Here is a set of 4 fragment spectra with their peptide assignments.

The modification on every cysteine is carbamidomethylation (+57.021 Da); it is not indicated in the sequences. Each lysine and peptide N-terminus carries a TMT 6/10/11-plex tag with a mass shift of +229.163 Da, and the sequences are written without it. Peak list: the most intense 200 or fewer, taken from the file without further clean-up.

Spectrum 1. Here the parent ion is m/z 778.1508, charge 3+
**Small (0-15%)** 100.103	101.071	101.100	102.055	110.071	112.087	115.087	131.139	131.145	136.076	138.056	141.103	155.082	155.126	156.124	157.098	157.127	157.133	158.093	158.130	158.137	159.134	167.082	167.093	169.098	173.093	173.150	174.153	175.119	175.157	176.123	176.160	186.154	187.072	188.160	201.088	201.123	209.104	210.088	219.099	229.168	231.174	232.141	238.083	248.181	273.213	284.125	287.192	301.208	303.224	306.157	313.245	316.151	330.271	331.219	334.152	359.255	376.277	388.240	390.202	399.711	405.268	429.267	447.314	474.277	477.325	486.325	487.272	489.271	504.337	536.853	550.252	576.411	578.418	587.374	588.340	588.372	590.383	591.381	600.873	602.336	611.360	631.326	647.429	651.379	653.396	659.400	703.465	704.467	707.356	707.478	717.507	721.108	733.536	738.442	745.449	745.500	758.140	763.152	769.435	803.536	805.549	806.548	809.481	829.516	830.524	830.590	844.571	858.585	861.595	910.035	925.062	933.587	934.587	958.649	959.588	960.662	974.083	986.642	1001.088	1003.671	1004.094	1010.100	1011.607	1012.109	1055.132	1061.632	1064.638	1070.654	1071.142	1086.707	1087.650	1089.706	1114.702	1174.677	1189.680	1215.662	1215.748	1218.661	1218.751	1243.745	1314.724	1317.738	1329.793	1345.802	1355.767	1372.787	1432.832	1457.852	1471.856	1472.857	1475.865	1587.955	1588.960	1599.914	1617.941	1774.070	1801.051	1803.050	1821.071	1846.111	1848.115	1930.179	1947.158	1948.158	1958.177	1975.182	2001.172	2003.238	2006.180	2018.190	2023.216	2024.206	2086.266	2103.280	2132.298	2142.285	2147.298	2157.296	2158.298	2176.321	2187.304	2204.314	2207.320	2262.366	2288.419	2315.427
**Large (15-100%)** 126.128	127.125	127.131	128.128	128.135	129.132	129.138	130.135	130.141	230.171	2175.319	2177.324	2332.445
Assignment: TGKLQQEEVQKK
Probability correct: 90%
Precursor mass error: +0.4 ppm | Intensity explained: 67% | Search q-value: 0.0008 | Residues whose order the peaks leave open: none
Matched peaks: {"101.071": "Q immonium", "102.055": "E immonium", "126.128": "reporter ion", "127.125": "reporter ion", "127.131": "reporter ion", "128.128": "reporter ion", "128.135": "reporter ion", "129.132": "reporter ion", "129.138": "reporter ion", "130.135": "reporter ion", "130.141": "reporter ion", "131.139": "reporter ion", "131.145": "reporter ion", "230.171": "intact tag", "231.174": "intact tag isotope", "303.224": "a1", "331.219": "b1", "376.277": "y1", "388.240": "b2", "600.873": "y6-18^2+", "717.507": "a3", "733.536": "y2", "745.500": "b3", "830.590": "a4", "844.571": "y3-17", "858.585": "b4", "861.595": "y3", "958.649": "a5", "960.662": "y4", "986.642": "b5", "1086.707": "a6", "1089.706": "y5", "1114.702": "b6", "1215.748": "a7", "1218.751": "y6", "1243.745": "b7", "1329.793": "y7-17", "1355.767": "b8-17", "1372.787": "b8", "1457.852": "y8-17", "1471.856": "b9", "1472.857": "b9 isotope", "1587.955": "y9", "1588.960": "y9 isotope", "1599.914": "b10", "2332.445": "p"}

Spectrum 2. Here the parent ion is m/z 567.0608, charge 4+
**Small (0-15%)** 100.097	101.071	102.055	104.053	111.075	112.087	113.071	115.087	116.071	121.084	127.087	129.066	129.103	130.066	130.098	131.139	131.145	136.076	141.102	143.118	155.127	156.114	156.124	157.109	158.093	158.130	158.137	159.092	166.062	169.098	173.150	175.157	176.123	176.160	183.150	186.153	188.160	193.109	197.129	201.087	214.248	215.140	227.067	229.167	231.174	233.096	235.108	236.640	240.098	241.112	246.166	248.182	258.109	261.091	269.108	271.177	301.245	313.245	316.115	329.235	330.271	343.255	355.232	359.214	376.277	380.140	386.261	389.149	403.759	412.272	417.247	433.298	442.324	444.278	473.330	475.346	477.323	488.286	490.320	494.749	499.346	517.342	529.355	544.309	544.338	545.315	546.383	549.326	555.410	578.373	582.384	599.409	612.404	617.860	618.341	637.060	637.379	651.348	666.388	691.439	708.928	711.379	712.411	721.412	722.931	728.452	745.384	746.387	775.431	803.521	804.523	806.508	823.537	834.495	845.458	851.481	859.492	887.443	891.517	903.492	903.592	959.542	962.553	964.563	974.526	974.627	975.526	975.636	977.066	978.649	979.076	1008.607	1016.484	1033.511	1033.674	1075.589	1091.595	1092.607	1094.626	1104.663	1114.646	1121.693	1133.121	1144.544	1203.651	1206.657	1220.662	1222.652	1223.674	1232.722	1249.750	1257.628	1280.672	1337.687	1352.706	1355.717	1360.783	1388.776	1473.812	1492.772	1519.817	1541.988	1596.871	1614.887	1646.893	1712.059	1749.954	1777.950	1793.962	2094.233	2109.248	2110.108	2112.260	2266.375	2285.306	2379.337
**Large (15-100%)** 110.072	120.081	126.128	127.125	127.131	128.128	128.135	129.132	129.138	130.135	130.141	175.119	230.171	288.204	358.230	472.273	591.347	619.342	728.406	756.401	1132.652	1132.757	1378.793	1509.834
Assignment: QNFHMEQLKYAELR
Probability correct: 99%
Precursor mass error: -0.0 ppm | Intensity explained: 73% | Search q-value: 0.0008 | Residues whose order the peaks leave open: none
Matched peaks: {"101.071": "Q immonium", "102.055": "E immonium", "104.053": "M immonium", "110.072": "H immonium", "111.075": "H immonium isotope", "112.087": "R-17 immonium", "120.081": "F immonium", "121.084": "F immonium isotope", "126.128": "reporter ion", "127.125": "reporter ion", "127.131": "reporter ion", "128.128": "reporter ion", "128.135": "reporter ion", "129.132": "reporter ion", "129.138": "reporter ion", "130.135": "reporter ion", "130.141": "reporter ion", "131.139": "reporter ion", "131.145": "reporter ion", "136.076": "Y immonium", "157.109": "y1-18", "158.093": "y1-17", "175.119": "y1", "176.123": "y1 isotope", "201.087": "internal AE", "230.171": "intact tag", "231.174": "intact tag isotope", "233.096": "internal ME-28", "235.108": "internal YA", "240.098": "internal EQ-18", "241.112": "internal HM-28", "258.109": "internal EQ", "261.091": "internal ME", "269.108": "internal HM", "271.177": "y2-17", "288.204": "y2", "358.230": "b1", "389.149": "internal MEQ", "417.247": "y3", "444.278": "a2", "472.273": "b2", "488.286": "y4", "591.347": "a3", "599.409": "internal QLK", "619.342": "b3", "651.348": "y5", "721.412": "internal KYAE", "728.406": "a4", "728.452": "internal EQLK", "756.401": "b4", "887.443": "b5", "1008.607": "y6", "1016.484": "b6", "1104.663": "y7-17", "1121.693": "y7", "1133.121": "p^2+", "1144.544": "b7", "1232.722": "y8-17", "1249.750": "y8", "1257.628": "b8", "1360.783": "y9-18", "1378.793": "y9", "1509.834": "y10", "1596.871": "b9-18", "1614.887": "b9", "1646.893": "y11", "1749.954": "a10", "1777.950": "b10", "1793.962": "y12"}

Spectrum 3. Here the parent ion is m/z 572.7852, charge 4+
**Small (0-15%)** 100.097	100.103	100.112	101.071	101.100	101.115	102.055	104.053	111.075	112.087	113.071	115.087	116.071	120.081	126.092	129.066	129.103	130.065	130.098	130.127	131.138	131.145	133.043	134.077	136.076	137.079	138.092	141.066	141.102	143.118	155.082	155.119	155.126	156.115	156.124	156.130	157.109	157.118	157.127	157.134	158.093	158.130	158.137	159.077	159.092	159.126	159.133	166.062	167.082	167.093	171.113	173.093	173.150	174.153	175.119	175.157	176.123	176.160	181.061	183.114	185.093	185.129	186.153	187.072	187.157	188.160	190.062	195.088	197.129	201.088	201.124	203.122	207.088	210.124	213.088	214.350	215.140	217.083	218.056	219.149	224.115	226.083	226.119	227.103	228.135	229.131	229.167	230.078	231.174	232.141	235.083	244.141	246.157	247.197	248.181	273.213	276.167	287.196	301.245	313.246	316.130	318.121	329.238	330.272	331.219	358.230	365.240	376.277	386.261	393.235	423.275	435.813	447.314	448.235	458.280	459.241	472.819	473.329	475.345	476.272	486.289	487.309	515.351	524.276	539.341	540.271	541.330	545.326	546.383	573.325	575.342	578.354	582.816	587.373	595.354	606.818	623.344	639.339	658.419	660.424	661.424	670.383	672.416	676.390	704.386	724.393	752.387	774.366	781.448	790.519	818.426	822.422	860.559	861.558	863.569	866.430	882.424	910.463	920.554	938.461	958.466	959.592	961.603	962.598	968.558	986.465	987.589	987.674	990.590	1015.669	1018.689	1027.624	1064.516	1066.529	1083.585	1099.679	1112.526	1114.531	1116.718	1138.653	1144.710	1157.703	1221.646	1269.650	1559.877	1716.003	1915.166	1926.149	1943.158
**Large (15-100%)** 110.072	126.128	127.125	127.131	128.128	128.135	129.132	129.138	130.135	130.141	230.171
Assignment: YMVENH[Oxidation]GEDYKAMAR
Probability correct: 90%
Other possibilities: YM[Oxidation]VENHGEDYKAMAR, 5%
The doubt is over which residue is modified.
Precursor mass error: -0.6 ppm | Intensity explained: 79% | Residues whose order the peaks leave open: Y10-K11, A12-M13
Matched peaks, assuming the first: {"102.055": "E immonium", "104.053": "M immonium", "110.072": "H immonium", "111.075": "H immonium isotope", "112.087": "R-17 immonium", "126.128": "reporter ion", "127.125": "reporter ion", "127.131": "reporter ion", "128.128": "reporter ion", "128.135": "reporter ion", "129.132": "reporter ion", "129.138": "reporter ion", "130.127": "reporter ion", "130.135": "reporter ion", "130.141": "reporter ion", "131.138": "reporter ion", "131.145": "reporter ion", "136.076": "Y immonium", "137.079": "Y immonium isotope", "157.109": "y1-18", "158.093": "y1-17", "175.119": "y1", "176.123": "y1 isotope", "229.131": "y2-17", "230.171": "intact tag", "231.174": "intact tag isotope", "246.157": "y2", "365.240": "a1", "393.235": "b1", "448.235": "y4", "476.272": "y6-17^2+", "524.276": "b2", "595.354": "a3", "606.818": "y8^2+", "623.344": "b3", "724.393": "a4", "752.387": "b4", "866.430": "b5", "968.558": "y6", "1083.585": "y7", "1269.650": "y9"}

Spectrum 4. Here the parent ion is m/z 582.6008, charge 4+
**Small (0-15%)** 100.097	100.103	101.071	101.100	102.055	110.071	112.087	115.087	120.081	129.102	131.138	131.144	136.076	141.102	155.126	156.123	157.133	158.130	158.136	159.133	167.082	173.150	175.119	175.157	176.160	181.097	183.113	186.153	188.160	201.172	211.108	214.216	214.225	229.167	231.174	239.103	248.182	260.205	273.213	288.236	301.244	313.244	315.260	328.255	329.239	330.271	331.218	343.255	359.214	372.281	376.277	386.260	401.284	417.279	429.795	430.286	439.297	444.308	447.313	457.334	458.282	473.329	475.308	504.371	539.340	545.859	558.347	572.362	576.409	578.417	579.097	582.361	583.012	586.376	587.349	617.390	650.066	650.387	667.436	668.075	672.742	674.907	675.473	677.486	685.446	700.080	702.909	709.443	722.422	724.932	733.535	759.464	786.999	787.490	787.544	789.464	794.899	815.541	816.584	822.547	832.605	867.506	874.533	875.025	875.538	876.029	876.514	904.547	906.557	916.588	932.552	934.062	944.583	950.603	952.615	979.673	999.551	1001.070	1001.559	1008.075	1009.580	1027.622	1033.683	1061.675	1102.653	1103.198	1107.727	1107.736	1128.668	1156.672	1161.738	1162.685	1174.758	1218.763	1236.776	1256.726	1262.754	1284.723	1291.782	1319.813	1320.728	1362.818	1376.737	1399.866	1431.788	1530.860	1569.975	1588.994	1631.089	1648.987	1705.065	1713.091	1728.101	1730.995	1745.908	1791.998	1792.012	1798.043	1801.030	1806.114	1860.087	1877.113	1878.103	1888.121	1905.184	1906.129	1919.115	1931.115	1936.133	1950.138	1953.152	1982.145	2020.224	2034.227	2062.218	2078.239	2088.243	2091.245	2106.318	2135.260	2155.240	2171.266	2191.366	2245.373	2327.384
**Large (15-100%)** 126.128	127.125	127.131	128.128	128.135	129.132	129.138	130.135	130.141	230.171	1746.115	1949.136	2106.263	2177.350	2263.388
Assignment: EVKEM[Oxidation]EQFVKK
Probability correct: 90%
Precursor mass error: -0.0 ppm | Intensity explained: 47% | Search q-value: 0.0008 | Residues whose order the peaks leave open: none
Matched peaks: {"101.071": "Q immonium", "102.055": "E immonium", "120.081": "F immonium", "126.128": "reporter ion", "127.125": "reporter ion", "127.131": "reporter ion", "128.128": "reporter ion", "128.135": "reporter ion", "129.132": "reporter ion", "129.138": "reporter ion", "130.135": "reporter ion", "130.141": "reporter ion", "131.138": "reporter ion", "131.144": "reporter ion", "230.171": "intact tag", "231.174": "intact tag isotope", "331.218": "a1", "359.214": "b1", "376.277": "y1", "430.286": "a2", "458.282": "b2", "545.859": "y5-17^2+", "733.535": "y2", "787.544": "a3", "815.541": "b3", "832.605": "y3", "916.588": "a4", "944.583": "b4", "979.673": "y4", "1027.622": "b5-64", "1107.736": "y5", "1156.672": "b6-64", "1218.763": "y6-18", "1236.776": "y6", "1284.723": "b7-64", "1319.813": "y7-64", "1431.788": "b8-64", "1530.860": "b9-64", "1806.114": "y9-64", "1888.121": "b10-64", "1905.184": "y10-64", "2327.384": "p"}

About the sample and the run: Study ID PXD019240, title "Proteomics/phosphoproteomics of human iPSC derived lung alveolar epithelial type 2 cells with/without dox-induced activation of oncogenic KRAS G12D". organism=Homo sapiens. The proteins had been digested by trypsin. Instrument of acquisition: Q Exactive HF-X. Processing: isotope clusters collapsed and converted to charge 1; other peaks left as measured.